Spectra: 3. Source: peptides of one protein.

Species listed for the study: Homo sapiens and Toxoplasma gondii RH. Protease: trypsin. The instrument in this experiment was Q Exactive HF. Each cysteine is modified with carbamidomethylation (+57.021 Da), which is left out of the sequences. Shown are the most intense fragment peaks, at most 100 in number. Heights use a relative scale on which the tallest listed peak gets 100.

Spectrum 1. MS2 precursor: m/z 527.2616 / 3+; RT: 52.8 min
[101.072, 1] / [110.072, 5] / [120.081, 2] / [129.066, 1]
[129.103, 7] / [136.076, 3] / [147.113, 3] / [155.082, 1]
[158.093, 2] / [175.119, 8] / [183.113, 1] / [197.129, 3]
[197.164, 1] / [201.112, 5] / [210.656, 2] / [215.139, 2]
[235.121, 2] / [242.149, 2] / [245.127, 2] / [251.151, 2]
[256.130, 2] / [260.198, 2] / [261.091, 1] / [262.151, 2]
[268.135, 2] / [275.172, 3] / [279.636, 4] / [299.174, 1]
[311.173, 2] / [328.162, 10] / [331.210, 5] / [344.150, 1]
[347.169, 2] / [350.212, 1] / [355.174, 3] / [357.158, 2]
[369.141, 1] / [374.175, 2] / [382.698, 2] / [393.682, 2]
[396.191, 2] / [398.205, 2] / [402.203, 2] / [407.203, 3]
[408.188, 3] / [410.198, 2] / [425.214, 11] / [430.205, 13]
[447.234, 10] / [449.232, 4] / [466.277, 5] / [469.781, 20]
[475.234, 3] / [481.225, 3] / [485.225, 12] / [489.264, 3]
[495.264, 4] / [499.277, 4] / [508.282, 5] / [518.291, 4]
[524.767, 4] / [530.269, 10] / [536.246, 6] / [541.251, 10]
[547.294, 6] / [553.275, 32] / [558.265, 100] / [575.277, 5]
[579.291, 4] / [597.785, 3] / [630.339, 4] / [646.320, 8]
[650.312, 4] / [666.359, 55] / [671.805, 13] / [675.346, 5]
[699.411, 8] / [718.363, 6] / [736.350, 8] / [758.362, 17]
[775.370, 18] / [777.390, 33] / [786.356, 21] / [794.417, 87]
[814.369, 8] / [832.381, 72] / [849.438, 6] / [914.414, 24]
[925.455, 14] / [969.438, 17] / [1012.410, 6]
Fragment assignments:
101.072 Q immonium
136.076 Y immonium
158.093 y1-NH3
175.119 y1
242.149 int(QL)
245.127 y2-NH3
262.151 y2
268.135 y4-H2O++
279.636 b5++
328.162 b6++
357.158 int(QPM)
393.682 b7++
407.203 y3-H2O
408.188 y3-NH3
425.214 y3
430.205 b4
530.269 a5
536.246 y4-NH3
553.275 y4
558.265 b5
666.359 y5
758.362 a7
777.390 y6-NH3
786.356 b7
794.417 y6
914.414 b8
925.455 y7
Putative peptide: SRGEQPMQLQYSR (almost certain, 99%)

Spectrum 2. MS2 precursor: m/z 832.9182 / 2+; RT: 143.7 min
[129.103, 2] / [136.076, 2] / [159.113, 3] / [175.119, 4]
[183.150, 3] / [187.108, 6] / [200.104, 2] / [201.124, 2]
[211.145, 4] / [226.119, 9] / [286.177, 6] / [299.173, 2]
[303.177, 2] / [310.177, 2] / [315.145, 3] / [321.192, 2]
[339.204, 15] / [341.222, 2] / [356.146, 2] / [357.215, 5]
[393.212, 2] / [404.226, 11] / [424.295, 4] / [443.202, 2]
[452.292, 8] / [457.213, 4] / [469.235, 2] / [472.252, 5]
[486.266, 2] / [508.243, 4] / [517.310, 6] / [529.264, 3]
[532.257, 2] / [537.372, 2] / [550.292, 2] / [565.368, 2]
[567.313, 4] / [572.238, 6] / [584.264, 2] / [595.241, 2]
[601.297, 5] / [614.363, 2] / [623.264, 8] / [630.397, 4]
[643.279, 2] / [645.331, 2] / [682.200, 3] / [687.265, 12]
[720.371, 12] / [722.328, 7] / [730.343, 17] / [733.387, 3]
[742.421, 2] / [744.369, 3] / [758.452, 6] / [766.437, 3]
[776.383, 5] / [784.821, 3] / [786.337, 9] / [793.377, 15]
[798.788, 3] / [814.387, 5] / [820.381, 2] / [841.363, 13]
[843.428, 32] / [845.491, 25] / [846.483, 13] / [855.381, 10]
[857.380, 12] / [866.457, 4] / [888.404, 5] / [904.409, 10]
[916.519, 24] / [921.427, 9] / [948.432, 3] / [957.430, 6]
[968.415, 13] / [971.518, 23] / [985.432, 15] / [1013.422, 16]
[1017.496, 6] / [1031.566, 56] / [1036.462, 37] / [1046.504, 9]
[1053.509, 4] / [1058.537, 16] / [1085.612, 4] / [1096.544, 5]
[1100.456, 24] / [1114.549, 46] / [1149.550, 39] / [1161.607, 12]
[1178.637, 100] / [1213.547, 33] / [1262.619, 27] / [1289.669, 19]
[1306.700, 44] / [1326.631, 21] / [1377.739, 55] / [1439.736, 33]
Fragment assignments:
129.103 y1-H2O
136.076 Y immonium
183.150 a2
211.145 b2
310.177 y2
321.192 b3-H2O
339.204 b3
393.212 y3-CH4SO
424.295 a4
452.292 b4
457.213 y3
508.243 y4-CH4SO
565.368 b5
572.238 y4
687.265 y5
776.383 y13++
786.337 y6
793.377 y7-CH4SO
857.380 y7
968.415 y8-NH3
985.432 y8
1036.462 y9-CH4SO
1100.456 y9
1149.550 y10-CH4SO
1213.547 y10
1326.631 y11
Putative peptide: LPQLLDQAVDDM[Oxidation]YK (almost certain, 99%)
Another precursor seems to contribute: SVVAQFNASQLITQR/2 at m/z 831.45, with y1 175.119, b2 187.108, b3 286.177, y2 303.177, b4 357.215, y3 404.226, y4 517.310, y5 630.397, y6 758.452, y7 845.491, y8 916.519

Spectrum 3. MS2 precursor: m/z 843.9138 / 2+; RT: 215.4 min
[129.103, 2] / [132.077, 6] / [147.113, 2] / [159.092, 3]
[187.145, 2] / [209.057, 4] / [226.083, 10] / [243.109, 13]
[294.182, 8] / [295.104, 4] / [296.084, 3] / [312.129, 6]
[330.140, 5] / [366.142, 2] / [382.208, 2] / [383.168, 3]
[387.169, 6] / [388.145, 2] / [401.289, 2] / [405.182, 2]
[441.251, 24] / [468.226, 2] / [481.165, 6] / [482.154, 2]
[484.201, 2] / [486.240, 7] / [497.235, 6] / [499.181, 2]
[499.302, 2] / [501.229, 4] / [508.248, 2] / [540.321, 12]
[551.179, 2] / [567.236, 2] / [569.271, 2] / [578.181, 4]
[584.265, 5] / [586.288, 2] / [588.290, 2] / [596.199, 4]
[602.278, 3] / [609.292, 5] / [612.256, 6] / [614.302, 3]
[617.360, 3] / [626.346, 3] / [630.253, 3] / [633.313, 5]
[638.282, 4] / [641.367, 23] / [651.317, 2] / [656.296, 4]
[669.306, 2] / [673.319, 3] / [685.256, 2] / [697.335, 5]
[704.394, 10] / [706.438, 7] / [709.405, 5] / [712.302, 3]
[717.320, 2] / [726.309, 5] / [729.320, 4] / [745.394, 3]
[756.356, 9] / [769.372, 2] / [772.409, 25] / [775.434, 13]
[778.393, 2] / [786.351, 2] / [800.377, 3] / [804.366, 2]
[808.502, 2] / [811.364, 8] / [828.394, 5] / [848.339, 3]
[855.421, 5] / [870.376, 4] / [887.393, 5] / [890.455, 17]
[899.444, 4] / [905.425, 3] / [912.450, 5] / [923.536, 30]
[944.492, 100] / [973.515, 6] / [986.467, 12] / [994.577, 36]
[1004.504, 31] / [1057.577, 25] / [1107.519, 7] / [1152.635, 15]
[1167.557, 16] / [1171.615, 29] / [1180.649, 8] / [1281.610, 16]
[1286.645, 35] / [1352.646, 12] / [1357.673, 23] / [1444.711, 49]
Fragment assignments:
129.103 y1-H2O
147.113 y1
226.083 b2-NH3
243.109 b2
294.182 y2
312.129 b3-H2O
330.140 b3
383.168 b4-H2O
388.145 int(SADN)
405.182 int(TAMT)
441.251 y3
499.181 b5-NH3
540.321 y4
630.253 b6
641.367 y5
726.309 b7-NH3
772.409 y6
944.492 y8
1057.577 y9
1171.615 y10
1286.645 y11
1357.673 y12
1444.711 y13
Putative peptide: NQSADNITAMTVFFK (almost certain, 99%)

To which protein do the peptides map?
Serine-threonine phosophatase 2C (BN1205_023920, A0A0F7UXX2, Toxoplasma gondii).

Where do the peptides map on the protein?
LPQLLDQAVDDMYK (112-125), SRGEQPMQLQYSR (226-238), NQSADNITAMTVFFK (314-328).

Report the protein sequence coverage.
They cover 13% of the protein, 42 of its 331 residues.